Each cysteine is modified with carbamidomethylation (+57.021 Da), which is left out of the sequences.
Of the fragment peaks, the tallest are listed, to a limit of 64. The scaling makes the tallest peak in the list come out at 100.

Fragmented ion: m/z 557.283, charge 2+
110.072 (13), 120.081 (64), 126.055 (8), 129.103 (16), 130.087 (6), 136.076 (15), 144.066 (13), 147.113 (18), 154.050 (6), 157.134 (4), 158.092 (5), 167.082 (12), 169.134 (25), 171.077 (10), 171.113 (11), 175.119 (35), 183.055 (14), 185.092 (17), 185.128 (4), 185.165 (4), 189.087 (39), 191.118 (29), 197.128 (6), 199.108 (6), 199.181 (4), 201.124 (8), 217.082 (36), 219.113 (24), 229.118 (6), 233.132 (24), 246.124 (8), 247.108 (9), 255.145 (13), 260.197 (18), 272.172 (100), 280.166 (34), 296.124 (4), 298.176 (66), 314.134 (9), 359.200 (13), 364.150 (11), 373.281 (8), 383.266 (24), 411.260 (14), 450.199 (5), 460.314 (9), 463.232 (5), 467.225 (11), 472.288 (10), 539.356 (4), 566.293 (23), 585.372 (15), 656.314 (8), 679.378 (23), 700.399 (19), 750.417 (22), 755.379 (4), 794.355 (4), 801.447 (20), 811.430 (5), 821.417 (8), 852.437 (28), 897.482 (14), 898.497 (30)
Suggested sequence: SEFAIVYER (0.99)
Mods: none | Calculated monoisotopic mass: 1112.5502 Da | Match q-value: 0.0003
What each peak is: 120.081 Imm-F; 136.076 Imm-Y; 158.092 y1-NH3; 175.119 y1; 189.087 a2; 217.082 b2; 364.150 b3; 450.199 y3-NH3; 467.225 y3; 566.293 y4; 679.378 y5; 750.417 y6; 897.482 y7

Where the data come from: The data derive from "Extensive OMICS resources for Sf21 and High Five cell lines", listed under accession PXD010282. Species listed for the study: Spodoptera frugiperda and Trichoplusia ni. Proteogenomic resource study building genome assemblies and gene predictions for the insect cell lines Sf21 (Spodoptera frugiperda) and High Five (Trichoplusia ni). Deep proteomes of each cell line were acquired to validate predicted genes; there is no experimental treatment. Recorded for this sample: strain: Sf21; material: cells; extract: tryptic peptides, high pH reversed-phase prefractionated; method: MaxQuant Andromeda peak list, HCD FTMS. Digestion: trypsin. Processing: isotope clusters collapsed and converted to charge 1; other peaks left as measured.